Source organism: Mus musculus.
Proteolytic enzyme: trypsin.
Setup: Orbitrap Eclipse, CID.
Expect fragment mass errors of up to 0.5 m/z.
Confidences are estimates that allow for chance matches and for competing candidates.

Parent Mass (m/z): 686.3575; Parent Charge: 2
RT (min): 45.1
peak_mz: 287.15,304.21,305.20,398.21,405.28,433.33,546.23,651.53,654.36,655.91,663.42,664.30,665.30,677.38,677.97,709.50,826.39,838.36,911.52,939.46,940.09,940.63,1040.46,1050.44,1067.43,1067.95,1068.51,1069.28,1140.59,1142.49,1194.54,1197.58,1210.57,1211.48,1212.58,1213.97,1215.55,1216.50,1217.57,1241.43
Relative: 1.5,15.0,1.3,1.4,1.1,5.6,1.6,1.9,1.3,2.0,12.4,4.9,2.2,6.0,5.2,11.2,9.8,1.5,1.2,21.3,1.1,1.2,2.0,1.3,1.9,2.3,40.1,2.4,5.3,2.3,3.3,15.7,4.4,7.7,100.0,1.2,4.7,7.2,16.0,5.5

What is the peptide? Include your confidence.
(tmtpro)-QLYEEETR
Probability correct: 0.98

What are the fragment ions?
663.42: y5; 826.39: y6; 939.46: y7; 433.33: b1; 709.50: b3; 1197.58: b7; 1068.51: a6; 677.38: parent-H2O(2+); 664.30: y5 13C

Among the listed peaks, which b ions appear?
b1, b3 and b7.

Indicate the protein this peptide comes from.
Keratin, type II cuticular 87 (Krt87, Q6IMF0), residues 246 to 253.